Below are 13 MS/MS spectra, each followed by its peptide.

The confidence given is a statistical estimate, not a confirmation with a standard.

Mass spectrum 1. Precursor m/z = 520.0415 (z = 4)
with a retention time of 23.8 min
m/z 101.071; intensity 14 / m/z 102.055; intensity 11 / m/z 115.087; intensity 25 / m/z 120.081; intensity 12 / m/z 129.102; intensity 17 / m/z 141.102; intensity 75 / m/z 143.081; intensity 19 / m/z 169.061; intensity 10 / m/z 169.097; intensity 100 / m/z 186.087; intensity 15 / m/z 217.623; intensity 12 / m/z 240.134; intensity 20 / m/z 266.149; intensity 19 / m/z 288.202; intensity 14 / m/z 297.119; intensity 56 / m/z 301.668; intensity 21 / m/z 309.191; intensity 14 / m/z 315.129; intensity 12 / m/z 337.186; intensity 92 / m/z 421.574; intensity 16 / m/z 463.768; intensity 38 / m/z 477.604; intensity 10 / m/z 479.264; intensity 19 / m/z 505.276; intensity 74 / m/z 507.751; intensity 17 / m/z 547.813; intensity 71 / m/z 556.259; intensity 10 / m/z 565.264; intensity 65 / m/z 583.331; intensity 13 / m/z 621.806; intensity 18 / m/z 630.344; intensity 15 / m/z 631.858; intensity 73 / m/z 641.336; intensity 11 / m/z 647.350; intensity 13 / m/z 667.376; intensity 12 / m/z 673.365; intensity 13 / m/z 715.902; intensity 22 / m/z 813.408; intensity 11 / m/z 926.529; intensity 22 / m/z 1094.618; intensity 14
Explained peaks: internal APAP (337.19) | internal PAPAPA (505.28) | y12^2 (631.86) | y10^2 (547.81) | y8^2 (463.77) | a2 (115.09) | y8 (926.53) | y14^2 (715.90) | b3 (240.13) | b2 (143.08) | internal PAP (266.15) | b6 (479.26) | y1-H2O (129.10) | y12^3 (421.57) | y5 (630.34) | y10 (1094.62) | b8 (647.35) | y11^2 (583.33) | y13^2 (667.38) | Imm-E (102.06) | y14^3 (477.60)
Peptide: AAPAPAPAPAPAPAPAKPKEEK (0.90)
Monoisotopic mass: 2076.1368 Da
Mass error: +0.1 ppm
Share of listed intensity explained: 55%
Protein: Myosin light chain 1/3, skeletal muscle isoform (MYL1, P05976)

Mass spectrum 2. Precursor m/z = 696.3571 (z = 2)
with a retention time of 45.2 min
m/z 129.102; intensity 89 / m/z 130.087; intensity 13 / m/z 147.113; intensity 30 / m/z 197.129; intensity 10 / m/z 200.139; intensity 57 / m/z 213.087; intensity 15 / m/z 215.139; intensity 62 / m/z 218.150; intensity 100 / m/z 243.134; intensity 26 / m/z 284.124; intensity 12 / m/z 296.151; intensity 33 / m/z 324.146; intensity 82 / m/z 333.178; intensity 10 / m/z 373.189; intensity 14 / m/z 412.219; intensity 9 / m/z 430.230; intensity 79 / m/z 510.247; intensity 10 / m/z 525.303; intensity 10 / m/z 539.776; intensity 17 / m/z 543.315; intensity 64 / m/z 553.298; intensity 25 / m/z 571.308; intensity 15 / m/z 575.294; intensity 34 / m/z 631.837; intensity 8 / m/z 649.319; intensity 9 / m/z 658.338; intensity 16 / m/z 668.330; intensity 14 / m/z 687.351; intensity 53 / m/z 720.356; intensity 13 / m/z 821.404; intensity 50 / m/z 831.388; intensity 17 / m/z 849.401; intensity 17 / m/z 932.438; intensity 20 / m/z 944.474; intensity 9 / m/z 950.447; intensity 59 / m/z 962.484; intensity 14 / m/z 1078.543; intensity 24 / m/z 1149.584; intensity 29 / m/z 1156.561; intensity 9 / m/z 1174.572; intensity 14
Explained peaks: y2 (218.15) | y1-H2O (129.10) | y4 (430.23) | y5 (543.32) | a2 (215.14) | y8 (950.45) | y2-H2O (200.14) | parent-H2O^2 (687.35) | y7 (821.40) | y10^2 (575.29) | y1 (147.11) | y10 (1149.58) | b2 (243.13) | b5-H2O (553.30) | y9 (1078.54) | y8-H2O (932.44) | b7 (849.40) | b7-H2O (831.39) | y9^2 (539.78) | y6 (658.34) | b5 (571.31) | internal PD (213.09) | b8 (962.48) | b10 (1174.57) | y1-NH3 (130.09) | internal PDA (284.12) | y5-H2O (525.30) | y3 (333.18) | y4-H2O (412.22) | b8-H2O (944.47) | b10-H2O (1156.56) | y11^2 (631.84)
Peptide: EIAKEYDLPDAK (0.99)
Monoisotopic mass: 1390.6980 Da
Mass error: +1.2 ppm
Share of listed intensity explained: 85%
Protein: Outer dynein arm-docking complex subunit 4 (ODAD4, Q96NG3)

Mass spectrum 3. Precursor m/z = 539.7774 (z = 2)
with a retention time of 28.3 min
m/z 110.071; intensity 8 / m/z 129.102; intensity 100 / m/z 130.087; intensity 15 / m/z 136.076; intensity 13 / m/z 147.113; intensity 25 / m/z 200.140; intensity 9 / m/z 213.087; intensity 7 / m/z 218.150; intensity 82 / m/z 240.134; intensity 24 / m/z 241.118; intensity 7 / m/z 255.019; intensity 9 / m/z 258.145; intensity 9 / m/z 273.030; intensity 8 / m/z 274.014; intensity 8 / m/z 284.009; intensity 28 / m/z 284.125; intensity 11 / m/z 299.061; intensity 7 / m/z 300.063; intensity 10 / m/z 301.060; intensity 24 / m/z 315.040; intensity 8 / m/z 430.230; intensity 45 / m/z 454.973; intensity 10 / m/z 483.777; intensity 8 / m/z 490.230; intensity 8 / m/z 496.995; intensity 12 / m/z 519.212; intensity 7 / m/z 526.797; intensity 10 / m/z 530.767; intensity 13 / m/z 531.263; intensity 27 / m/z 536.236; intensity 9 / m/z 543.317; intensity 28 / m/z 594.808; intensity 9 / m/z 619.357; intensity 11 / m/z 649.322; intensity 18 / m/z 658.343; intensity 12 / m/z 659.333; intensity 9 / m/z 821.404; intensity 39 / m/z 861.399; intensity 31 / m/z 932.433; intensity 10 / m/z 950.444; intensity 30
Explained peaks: y1-H2O (129.10) | y2 (218.15) | y4 (430.23) | y7 (821.40) | b7 (861.40) | y8 (950.44) | y5 (543.32) | parent-NH3^2 (531.26) | y1 (147.11) | b2-H2O (240.13) | b5 (649.32) | y1-NH3 (130.09) | Imm-Y (136.08) | parent-H2O^2 (530.77) | y6 (658.34) | internal PDA (284.13) | b8 (932.43) | y2-H2O (200.14) | b2 (258.15) | b4 (536.24) | b2-NH3 (241.12) | internal PD (213.09) | b4-NH3 (519.21)
Peptide: KEYDLPDAK (0.99)
Monoisotopic mass: 1077.5342 Da
Mass error: +5.6 ppm
Share of listed intensity explained: 76%
Protein: Outer dynein arm-docking complex subunit 4 (ODAD4, Q96NG3)

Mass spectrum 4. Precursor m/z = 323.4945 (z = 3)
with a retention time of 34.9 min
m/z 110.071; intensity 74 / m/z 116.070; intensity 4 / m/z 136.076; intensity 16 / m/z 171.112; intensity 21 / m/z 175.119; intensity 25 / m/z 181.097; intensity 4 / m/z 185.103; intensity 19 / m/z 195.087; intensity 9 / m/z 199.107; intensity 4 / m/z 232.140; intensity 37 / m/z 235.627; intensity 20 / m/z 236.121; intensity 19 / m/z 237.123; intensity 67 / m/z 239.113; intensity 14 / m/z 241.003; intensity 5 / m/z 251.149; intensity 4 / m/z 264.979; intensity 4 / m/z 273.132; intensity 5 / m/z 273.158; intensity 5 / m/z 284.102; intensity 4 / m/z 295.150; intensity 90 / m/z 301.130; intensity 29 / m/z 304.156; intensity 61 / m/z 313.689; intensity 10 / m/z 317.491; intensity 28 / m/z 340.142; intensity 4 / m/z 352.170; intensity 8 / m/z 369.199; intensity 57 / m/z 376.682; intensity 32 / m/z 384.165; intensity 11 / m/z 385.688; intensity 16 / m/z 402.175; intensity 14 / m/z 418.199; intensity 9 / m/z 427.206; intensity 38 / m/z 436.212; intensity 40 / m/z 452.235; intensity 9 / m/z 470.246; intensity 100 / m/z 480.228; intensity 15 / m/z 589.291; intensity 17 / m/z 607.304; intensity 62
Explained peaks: y4 (470.25) | y5-H2O^2 (295.15) | Imm-H (110.07) | y5 (607.30) | y5^2 (304.16) | y3 (369.20) | y7^2 (436.21) | y7-H2O^2 (427.21) | y2 (232.14) | y6-H2O^2 (376.68) | internal YH (301.13) | parent-H2O^3 (317.49) | y1 (175.12) | a2 (171.11) | y4^2 (235.63) | y3^2 (185.10) | y5-H2O (589.29) | Imm-Y (136.08) | y6^2 (385.69) | internal HT (239.11) | internal TYH (402.18) | internal TYH-H2O (384.17) | internal HG (195.09) | y4-H2O (452.24) | y3-NH3 (352.17) | internal YH-CO (273.13) | b2-H2O (181.10) | b2 (199.11)
Peptide: PTYHTHGR (0.99)
Monoisotopic mass: 967.4624 Da
Mass error: -0.8 ppm
Share of listed intensity explained: 85%
Protein: Mucin-1 (MUC1, P15941)

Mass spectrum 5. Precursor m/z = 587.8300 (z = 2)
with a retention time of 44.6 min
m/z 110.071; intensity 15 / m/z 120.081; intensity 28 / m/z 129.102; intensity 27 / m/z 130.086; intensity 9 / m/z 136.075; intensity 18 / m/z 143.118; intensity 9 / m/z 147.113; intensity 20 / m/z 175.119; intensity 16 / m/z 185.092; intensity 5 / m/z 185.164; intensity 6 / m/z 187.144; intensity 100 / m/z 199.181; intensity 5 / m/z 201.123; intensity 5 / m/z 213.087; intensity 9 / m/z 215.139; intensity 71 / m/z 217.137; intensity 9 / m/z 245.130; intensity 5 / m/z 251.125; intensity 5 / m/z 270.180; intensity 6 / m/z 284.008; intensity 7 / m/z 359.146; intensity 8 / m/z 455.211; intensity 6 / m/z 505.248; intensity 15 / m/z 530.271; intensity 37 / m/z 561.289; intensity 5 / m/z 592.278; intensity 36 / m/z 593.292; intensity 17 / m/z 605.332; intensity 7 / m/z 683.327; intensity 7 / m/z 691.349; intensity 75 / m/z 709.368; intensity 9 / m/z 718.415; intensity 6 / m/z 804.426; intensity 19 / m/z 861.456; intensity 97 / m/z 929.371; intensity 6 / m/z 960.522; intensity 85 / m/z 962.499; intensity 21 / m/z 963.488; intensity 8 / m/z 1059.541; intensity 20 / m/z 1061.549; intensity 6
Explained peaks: a2 (187.14) | y8 (861.46) | y9 (960.52) | y6 (691.35) | b2 (215.14) | y5 (592.28) | y7 (804.43) | y1 (175.12) | y4 (505.25) | internal LVG (270.18)
Peptide: TLVGIVSWGSR (0.99)
Monoisotopic mass: 1173.6506 Da
Mass error: -4.4 ppm
Share of listed intensity explained: 60%
Protein: Chymotrypsinogen B2 (CTRB2, Q6GPI1)

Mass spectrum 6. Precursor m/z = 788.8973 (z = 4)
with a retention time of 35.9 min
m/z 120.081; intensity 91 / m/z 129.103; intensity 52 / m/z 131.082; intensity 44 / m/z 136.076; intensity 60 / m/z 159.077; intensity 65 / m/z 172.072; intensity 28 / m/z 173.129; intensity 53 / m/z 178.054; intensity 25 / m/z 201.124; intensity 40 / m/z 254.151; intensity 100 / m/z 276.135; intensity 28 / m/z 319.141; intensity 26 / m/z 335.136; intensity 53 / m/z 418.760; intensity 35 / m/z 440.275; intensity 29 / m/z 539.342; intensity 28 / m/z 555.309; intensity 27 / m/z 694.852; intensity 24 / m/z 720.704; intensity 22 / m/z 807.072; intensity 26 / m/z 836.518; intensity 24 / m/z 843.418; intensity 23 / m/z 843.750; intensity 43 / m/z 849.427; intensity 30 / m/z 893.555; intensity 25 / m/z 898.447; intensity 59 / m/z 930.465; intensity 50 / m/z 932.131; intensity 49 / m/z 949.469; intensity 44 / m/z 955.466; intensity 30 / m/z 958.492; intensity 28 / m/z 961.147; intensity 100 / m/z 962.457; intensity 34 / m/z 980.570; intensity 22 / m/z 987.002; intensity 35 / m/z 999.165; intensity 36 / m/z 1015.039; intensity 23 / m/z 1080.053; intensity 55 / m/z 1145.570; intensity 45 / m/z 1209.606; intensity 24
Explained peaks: y24^3 (961.15) | b3-H2O (254.15) | Imm-F (120.08) | b2 (159.08) | Imm-Y (136.08) | y22^3 (898.45) | y18^2 (1080.05) | internal SL-CO (173.13) | y1-H2O (129.10) | y16^2 (930.47) | y23^3 (932.13) | y19^2 (1145.57) | a2 (131.08) | internal SL (201.12) | y7^2 (418.76) | y17^2 (987.00) | y21^3 (849.43) | y3 (440.28) | internal FQ (276.14) | y4 (539.34) | y10^2 (555.31) | y20^2 (1209.61) | y7 (836.52) | y9 (980.57)
Peptide: ASLSTFQQMWISKQEYDESGPSIVHRK (0.99)
Monoisotopic mass: 3151.5397 Da
Mass error: +6.5 ppm
Share of listed intensity explained: 70%

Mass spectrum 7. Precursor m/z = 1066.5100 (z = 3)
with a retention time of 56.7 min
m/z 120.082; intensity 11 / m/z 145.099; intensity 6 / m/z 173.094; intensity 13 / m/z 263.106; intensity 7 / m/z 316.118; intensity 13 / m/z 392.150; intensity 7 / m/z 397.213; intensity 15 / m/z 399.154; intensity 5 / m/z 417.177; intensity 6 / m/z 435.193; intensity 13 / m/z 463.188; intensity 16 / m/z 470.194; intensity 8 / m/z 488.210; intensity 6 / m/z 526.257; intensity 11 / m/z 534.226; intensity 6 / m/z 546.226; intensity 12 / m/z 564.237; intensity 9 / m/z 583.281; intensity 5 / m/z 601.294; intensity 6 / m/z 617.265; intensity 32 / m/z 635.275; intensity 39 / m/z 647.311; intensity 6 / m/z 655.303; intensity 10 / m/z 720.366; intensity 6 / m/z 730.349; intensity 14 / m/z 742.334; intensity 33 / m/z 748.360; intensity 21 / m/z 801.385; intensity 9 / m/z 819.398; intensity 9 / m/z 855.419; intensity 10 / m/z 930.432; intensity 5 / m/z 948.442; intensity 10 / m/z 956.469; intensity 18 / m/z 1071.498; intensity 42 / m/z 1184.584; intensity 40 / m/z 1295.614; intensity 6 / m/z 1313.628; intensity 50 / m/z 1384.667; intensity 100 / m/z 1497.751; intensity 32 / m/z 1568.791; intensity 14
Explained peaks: y12 (1384.67) | y11 (1313.63) | y9 (1071.50) | y10 (1184.58) | y6 (742.33) | y13 (1497.75) | y8 (956.47) | y3 (397.21) | y14 (1568.79) | y4 (526.26) | Imm-F (120.08) | y5 (655.30) | y7 (855.42) | internal FD (263.11) | y11-H2O (1295.61)
Peptide: (+42.01)-PDRAC(+57.02)RLAKAAFDDAIAELDTLSEESYK (0.90)
Monoisotopic mass: 3196.5347 Da
Mass error: -8.3 ppm
Share of listed intensity explained: 58%
Protein: 14-3-3 protein epsilon (YWHAE, P62258)

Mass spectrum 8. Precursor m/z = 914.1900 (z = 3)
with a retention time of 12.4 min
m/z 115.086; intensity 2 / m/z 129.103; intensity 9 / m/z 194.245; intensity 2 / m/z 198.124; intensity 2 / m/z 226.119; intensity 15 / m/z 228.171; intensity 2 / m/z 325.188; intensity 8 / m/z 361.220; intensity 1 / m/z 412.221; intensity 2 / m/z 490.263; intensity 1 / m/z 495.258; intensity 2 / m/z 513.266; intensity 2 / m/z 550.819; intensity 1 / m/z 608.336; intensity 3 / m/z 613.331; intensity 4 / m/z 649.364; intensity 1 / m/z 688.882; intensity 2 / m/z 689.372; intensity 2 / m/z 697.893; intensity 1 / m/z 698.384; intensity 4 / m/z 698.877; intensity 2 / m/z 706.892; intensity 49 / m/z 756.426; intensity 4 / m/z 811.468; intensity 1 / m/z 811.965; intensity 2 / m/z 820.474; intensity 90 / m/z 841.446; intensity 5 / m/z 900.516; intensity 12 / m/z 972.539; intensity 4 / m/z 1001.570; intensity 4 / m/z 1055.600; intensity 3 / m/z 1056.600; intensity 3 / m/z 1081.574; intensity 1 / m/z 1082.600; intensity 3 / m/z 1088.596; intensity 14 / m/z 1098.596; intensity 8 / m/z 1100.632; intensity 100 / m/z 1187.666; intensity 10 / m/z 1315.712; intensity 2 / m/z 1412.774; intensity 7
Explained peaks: y15^2 (820.47) | y13^2 (706.89) | internal PQ (226.12) | y10 (1088.60) | y8 (900.52) | y11 (1187.67) | internal VPQ (325.19) | y13 (1412.77) | y9 (1001.57) | y14^2 (756.43) | y13-NH3^2 (698.38) | internal PQVST (513.27) | internal PQVS (412.22) | internal KV (228.17) | internal PQ-CO (198.12) | y12 (1315.71) | y15-NH3^2 (811.97) | y4 (490.26) | y12-H2O^2 (649.36) | y3 (361.22) | y15-H2O^2 (811.47) | y13-H2O^2 (697.89)
Peptide: (+42.01)-NALLVRYTKKVPQVSTPTLVEVSR (0.90)
Monoisotopic mass: 2739.5647 Da
Mass error: -6.0 ppm
Share of listed intensity explained: 60%
Protein: Albumin (ALB, P02768)

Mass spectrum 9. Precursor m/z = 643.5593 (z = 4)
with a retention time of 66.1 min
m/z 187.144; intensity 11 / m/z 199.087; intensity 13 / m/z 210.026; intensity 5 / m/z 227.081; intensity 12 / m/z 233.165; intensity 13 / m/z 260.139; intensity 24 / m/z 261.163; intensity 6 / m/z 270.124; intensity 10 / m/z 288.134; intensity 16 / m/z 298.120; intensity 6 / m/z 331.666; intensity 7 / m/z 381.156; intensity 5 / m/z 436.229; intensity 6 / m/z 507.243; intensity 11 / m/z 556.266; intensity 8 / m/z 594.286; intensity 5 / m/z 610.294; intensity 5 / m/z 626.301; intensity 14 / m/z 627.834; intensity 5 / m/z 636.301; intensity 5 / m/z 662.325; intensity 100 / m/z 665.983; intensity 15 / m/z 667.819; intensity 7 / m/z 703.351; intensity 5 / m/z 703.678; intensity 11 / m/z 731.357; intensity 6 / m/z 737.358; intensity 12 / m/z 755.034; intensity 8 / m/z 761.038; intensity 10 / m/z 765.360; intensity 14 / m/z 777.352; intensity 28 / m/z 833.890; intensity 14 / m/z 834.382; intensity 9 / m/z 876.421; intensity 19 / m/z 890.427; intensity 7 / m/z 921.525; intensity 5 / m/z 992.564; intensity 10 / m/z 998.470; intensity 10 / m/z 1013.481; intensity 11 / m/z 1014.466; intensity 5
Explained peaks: y5 (662.33) | y6 (777.35) | y7 (876.42) | y16^3 (665.98) | y12^2 (765.36) | y13^2 (833.89) | y18^3 (737.36) | y8 (1013.48) | y8^2 (507.24) | y17^3 (703.68) | y19^3 (761.04) | y16^2 (998.47) | y13^3 (556.27) | y5^2 (331.67) | y14^2 (890.43) | y3 (436.23) | y10^2 (627.83)
Peptide: (+42.01)-TFATLSELHC(+57.02)DKLHVDPENFR (0.99)
Monoisotopic mass: 2570.2224 Da
Mass error: -5.5 ppm
Share of listed intensity explained: 58%
Protein: Hemoglobin subunit beta (HBB, P68871)

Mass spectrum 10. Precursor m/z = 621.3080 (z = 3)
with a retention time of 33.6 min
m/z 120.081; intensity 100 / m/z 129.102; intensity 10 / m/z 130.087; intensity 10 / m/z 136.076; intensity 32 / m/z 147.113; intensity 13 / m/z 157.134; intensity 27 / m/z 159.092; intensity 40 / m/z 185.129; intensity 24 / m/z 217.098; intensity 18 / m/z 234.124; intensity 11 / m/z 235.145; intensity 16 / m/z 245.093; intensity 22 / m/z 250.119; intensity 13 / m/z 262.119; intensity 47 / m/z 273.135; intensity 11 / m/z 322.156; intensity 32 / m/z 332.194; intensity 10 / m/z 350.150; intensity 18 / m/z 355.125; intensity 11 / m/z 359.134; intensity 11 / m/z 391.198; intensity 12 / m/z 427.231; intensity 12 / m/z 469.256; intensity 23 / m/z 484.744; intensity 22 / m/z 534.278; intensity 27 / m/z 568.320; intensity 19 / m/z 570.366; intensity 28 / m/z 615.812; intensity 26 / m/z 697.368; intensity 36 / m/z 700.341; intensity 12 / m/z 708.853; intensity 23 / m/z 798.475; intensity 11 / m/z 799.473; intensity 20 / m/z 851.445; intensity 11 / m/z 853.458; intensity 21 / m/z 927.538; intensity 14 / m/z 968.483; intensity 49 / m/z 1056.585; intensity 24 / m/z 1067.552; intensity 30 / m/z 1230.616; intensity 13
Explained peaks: Imm-F (120.08) | y9 (968.48) | Imm-W (159.09) | y6 (697.37) | internal WY-CO (322.16) | Imm-Y (136.08) | y10 (1067.55) | y10^2 (534.28) | y11^2 (615.81) | y12^2 (708.85) | y4 (469.26) | y9^2 (484.74) | y8 (853.46) | y5 (568.32) | internal WY (350.15) | y11 (1230.62) | y1 (147.11) | y12-NH3^2 (700.34) | y8^2 (427.23) | y1-H2O (129.10) | y3 (332.19) | y1-NH3 (130.09)
Peptide: (+42.01)-QFKWYVDGVEVHNAK (0.85)
Monoisotopic mass: 1860.9159 Da
Mass error: -7.4 ppm
Share of listed intensity explained: 64%
Protein: Immunoglobulin heavy constant gamma 3 (IGHG3, P01860)

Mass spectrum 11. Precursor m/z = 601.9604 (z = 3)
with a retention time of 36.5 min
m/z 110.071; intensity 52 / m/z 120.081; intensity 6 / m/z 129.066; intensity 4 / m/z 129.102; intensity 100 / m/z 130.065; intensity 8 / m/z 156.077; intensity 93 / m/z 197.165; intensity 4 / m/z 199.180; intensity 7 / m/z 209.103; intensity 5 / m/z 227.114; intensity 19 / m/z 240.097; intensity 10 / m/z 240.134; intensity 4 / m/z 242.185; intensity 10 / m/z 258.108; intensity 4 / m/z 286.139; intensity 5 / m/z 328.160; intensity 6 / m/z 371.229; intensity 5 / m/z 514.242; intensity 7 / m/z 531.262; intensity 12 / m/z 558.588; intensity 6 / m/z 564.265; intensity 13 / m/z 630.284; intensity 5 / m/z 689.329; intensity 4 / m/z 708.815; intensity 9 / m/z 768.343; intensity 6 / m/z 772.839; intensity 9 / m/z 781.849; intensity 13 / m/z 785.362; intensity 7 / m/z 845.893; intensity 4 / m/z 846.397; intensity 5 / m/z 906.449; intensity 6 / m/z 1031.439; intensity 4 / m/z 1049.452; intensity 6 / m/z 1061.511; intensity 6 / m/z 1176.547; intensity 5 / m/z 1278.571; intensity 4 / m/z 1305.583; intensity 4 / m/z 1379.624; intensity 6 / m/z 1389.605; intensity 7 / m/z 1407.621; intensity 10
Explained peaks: y1 (156.08) | Imm-H (110.07) | y2 (227.11) | y12^2 (781.85) | y13^3 (564.27) | y8^2 (531.26) | b2 (242.19) | internal EQ-H2O (240.10) | y12-H2O^2 (772.84) | y11-NH3^2 (708.82) | y6 (785.36) | y4 (514.24) | y6-NH3 (768.34) | y8 (1061.51) | y3 (328.16) | b3 (371.23) | y9 (1176.55) | y2-H2O (209.10) | y13^2+i (846.40) | y13^2 (845.89) | internal EQ (258.11) | y10 (1305.58)
Peptide: IKEQEDYIRDWTAH (0.99)
Monoisotopic mass: 1802.8588 Da
Mass error: +0.3 ppm
Share of listed intensity explained: 61%

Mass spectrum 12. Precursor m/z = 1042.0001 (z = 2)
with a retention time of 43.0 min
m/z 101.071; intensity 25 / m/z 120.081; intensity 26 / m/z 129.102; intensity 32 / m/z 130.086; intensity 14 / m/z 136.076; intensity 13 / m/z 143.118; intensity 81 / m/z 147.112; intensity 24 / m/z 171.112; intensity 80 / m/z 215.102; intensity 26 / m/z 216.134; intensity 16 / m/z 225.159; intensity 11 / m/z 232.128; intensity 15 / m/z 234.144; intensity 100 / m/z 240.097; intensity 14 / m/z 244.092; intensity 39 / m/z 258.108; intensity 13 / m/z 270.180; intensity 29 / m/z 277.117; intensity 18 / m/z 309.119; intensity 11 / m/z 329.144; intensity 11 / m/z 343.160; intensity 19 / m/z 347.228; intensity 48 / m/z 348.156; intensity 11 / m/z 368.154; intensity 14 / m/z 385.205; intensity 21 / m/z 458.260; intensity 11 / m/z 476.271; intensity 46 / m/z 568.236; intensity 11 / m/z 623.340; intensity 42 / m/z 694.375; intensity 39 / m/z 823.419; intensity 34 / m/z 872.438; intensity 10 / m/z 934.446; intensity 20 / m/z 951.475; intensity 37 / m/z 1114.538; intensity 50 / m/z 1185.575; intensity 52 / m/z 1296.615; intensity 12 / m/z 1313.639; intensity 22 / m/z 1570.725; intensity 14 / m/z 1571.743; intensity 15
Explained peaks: y2 (234.14) | y10 (1185.58) | y9 (1114.54) | y3 (347.23) | y4 (476.27) | y5 (623.34) | internal DQ (244.09) | y6 (694.38) | y8 (951.48) | y7 (823.42) | y1-H2O (129.10) | internal VD (215.10) | Imm-F (120.08) | Imm-Q (101.07) | y1 (147.11) | y11 (1313.64) | y8-NH3 (934.45) | internal VDQ (343.16) | internal FE (277.12) | y2-H2O (216.13) | internal QE-H2O (240.10) | y1-NH3 (130.09) | internal QE (258.11) | Imm-Y (136.08) | y11-NH3 (1296.62) | internal EAF (348.16) | y4-H2O (458.26) | internal QEA (329.14)
Peptide: (+42.01)-GIVDQSQQAYQEAFEISK (0.99)
Monoisotopic mass: 2081.9906 Da
Mass error: -2.4 ppm
Share of listed intensity explained: 72%
Protein: 14-3-3 protein zeta/delta (YWHAZ, P63104)

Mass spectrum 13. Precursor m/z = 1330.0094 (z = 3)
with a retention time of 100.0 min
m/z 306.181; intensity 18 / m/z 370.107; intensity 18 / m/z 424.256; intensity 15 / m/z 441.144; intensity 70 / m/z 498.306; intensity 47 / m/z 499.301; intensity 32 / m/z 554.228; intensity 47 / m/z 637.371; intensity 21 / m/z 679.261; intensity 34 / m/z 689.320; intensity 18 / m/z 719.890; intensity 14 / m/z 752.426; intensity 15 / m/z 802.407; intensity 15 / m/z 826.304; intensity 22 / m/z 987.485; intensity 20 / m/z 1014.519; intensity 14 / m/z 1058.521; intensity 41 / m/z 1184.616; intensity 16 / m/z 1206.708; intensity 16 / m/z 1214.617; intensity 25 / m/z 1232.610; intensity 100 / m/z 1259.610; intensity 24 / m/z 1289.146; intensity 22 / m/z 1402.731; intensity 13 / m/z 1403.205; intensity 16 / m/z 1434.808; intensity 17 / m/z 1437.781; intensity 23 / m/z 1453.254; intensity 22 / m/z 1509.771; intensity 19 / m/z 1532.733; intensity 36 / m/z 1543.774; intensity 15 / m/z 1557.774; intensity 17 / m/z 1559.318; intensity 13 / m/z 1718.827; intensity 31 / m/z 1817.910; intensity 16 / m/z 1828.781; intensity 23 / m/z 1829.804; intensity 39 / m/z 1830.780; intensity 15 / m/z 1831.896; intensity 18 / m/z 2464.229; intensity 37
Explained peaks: y22^2 (1232.61) | y22 (2464.23) | y13 (1532.73) | y15 (1718.83) | y10 (1259.61) | y26^2 (1453.25) | y23^2 (1289.15) | y27^2 (1509.77) | b12 (1184.62) | y16 (1817.91) | y25^2 (1402.73) | y28^2 (1559.32)
Peptide: SISPSDNAVVLTNLLPGTEYVVSVSSVYEQHESTPLR (0.90)
Monoisotopic mass: 3987.0113 Da
Mass error: -1.2 ppm
Share of listed intensity explained: 34%
Protein: Fibronectin (FN1, P02751)

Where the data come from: Sample source (organism): Homo sapiens. These are HCD spectra.